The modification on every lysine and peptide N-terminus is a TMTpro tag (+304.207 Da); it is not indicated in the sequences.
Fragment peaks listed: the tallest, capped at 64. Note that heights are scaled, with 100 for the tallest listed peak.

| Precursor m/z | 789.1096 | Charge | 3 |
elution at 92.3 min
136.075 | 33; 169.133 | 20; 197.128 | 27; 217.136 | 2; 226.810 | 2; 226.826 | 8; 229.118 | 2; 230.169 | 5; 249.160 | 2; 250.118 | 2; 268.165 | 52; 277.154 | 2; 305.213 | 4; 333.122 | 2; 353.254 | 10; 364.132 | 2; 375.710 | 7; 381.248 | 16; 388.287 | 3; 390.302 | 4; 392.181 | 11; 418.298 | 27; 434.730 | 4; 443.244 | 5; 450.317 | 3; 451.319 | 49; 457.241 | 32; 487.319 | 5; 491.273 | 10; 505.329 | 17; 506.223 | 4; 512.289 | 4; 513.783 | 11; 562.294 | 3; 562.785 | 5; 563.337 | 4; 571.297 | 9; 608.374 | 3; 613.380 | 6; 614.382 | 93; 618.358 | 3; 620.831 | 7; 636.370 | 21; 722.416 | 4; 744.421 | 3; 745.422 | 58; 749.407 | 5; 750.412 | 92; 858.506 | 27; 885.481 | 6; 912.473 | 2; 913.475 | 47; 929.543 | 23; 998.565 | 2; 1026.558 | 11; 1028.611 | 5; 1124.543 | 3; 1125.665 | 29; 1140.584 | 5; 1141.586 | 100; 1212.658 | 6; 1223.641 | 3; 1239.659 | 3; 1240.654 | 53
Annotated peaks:
imm. Y: 136.075
int(VP-CO): 169.133
int(VP): 197.128
int(LD): 229.118
int(YL-CO): 249.160
int(PVA): 268.165
int(YL): 277.154
intact tag: 305.213
int(SMN): 333.122
int(PVAL): 381.248
a1: 390.302
int(YLD): 392.181
b1: 418.298
y1: 451.319
b2-H2O: 487.319
b2: 505.329
int(NYLD): 506.223
int(PVALM): 512.289
y7^2+: 563.337
a3: 608.374
y2: 614.382
b3-H2O: 618.358
b3: 636.370
a4: 722.416
y3: 745.422
b4: 750.412
y4: 858.506
a5: 885.481
b5: 913.475
y5: 929.543
a6: 998.565
b6: 1026.558
y6: 1028.611
y7: 1125.665
b7: 1141.586
a8: 1212.658
b8: 1240.654
Suggested sequence: ISMNYLDVPVALMYK
Chance of being right: 0.99
Lower-ranked matches: none
Chemical formula: C97[13C]14H179N19[15N]4O28S2 | Monoisotopic mass: 2364.3082 Da | Mass error: -0.5 ppm | Explained intensity: 84% | Cleavages seen: 14 of 14 | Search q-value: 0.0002 | Organism: Bdellovibrio bacteriovorus | Measured neutral mass: 2364.307 Da | Residues the ladder does not order: none

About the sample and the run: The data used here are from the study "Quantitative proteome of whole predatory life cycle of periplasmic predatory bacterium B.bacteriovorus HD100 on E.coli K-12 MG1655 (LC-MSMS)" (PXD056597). The sample originates from Bdellovibrio bacteriovorus HD100. Sample conditions: strain: HD100 and K-12 MG1655; material: cell pellet; genotype: wild type; medium: Ca/HEPES buffer. The digestion used trypsin. The measurements were made on Orbitrap Fusion Lumos.